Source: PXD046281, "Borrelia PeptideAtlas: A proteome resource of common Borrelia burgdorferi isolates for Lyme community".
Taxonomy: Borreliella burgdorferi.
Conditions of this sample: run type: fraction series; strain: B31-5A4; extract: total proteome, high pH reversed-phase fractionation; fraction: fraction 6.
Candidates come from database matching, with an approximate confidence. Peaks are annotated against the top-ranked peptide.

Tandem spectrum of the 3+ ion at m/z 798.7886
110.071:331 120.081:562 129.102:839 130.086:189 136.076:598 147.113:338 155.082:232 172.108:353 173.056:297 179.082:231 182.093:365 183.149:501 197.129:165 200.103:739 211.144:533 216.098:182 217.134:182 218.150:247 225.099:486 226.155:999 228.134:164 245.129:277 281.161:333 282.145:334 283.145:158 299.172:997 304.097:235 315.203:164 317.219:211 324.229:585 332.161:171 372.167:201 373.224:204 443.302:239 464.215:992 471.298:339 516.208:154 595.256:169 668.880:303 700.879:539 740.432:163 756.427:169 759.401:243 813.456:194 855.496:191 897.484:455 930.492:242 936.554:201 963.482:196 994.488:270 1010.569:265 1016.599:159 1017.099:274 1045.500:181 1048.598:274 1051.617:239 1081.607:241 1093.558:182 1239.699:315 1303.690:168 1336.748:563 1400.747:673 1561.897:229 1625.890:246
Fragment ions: none made
Putative IDs: unknown